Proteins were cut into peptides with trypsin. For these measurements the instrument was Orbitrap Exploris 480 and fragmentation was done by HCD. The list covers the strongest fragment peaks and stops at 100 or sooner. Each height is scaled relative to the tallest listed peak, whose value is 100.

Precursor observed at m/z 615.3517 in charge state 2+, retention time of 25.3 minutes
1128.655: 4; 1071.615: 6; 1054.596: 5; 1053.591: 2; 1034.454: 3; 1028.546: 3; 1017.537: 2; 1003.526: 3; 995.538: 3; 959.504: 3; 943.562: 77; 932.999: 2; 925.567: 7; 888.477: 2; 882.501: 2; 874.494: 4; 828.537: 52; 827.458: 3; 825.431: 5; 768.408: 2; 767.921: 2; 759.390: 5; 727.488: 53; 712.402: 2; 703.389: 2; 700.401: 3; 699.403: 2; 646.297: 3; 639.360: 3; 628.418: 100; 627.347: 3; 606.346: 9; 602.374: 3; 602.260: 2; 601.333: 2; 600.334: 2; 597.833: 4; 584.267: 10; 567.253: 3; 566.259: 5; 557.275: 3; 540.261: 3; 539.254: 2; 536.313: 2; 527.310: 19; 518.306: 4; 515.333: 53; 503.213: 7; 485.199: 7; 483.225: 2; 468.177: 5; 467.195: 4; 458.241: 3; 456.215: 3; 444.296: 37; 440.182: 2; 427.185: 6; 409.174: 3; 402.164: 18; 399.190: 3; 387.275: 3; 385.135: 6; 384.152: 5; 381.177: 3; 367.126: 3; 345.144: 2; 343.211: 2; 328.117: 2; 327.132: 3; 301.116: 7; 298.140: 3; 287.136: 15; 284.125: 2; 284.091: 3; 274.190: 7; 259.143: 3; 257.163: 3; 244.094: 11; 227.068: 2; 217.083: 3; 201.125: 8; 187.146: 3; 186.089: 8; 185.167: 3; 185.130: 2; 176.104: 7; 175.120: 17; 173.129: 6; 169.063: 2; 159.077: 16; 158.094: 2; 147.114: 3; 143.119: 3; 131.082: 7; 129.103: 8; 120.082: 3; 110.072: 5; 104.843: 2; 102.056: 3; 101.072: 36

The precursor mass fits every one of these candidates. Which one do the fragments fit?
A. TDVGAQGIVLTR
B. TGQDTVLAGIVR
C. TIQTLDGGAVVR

B, peptide TGQDTVLAGIVR. Matching b and y ions: 3 for A, 15 for B and 4 for C.

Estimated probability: 0.99
Labelled peaks: 175.12 -> y1 | 274.19 -> y2 | 387.28 -> y3 | 444.30 -> y4 | 515.33 -> y5 | 628.42 -> y6 | 727.49 -> y7 | 828.54 -> y8 | 943.56 -> y9 | 1071.62 -> y10 | 536.31 -> y10++ | 159.08 -> b2 | 287.14 -> b3 | 402.16 -> b4 | 503.21 -> b5 | 158.09 -> y1-NH3 | 257.16 -> y2-NH3 | 1054.60 -> y10-NH3 | 527.31 -> y10-H2O++ | 384.15 -> b4-H2O | 385.14 -> b4-NH3 | 485.20 -> b5-H2O | 584.27 -> b6-H2O | 131.08 -> a2 | 259.14 -> a3 | 606.35 -> precursor-H2O++ | 173.13 -> TV-CO internal | 185.13 -> LA internal | 186.09 -> GQ internal | 201.13 -> TV internal | 217.08 -> DT internal | 244.09 -> QD internal | 301.12 -> GQD internal | 327.13 -> QDT-H2O internal | 345.14 -> QDT internal | 101.07 -> imm. Q